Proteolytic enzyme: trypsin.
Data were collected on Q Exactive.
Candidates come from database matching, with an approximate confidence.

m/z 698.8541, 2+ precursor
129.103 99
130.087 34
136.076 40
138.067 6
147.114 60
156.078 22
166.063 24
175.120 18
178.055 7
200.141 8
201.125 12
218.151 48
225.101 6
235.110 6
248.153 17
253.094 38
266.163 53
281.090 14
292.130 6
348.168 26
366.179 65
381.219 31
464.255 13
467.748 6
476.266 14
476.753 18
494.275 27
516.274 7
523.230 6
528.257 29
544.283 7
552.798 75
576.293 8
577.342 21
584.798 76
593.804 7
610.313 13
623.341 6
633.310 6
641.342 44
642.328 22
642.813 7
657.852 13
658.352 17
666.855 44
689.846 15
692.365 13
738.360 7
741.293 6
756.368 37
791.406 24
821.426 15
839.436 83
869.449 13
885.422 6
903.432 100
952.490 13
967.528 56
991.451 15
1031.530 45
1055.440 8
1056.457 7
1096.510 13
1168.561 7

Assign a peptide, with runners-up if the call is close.
IDHKFDLM[+15.9949]YAK (0.99)

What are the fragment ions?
{"903.432": "y7", "129.103": "y1-H2O", "839.436": "y7-CH4SO", "584.798": "y9 2+", "552.798": "y9-CH4SO 2+", "366.179": "b3", "147.114": "y1", "967.528": "y8-CH4SO", "266.163": "int(HK)", "218.151": "y2", "1031.530": "y8", "666.855": "prec-CH4SO 2+", "641.342": "b5", "136.076": "immonium Y", "253.094": "int(DH)", "756.368": "b6", "130.087": "y1-NH3", "381.219": "y3", "528.257": "y4", "494.275": "b4", "348.168": "b3-H2O", "689.846": "prec-H2O 2+", "476.266": "b4-H2O", "952.490": "b8-CH4SO", "464.255": "y4-CH4SO", "692.365": "y6-CH4SO", "869.449": "b7", "201.125": "a2", "200.141": "y2-H2O", "576.293": "y9-NH3 2+", "738.360": "b6-H2O", "516.274": "y8 2+", "885.422": "y7-H2O", "225.101": "int(DH-CO)", "633.310": "y10-H2O 2+", "235.110": "int(YA)", "623.341": "b5-H2O"}

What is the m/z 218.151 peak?
The peak at m/z 218.151 is y2: the last 2 residues (AK), charge 1+.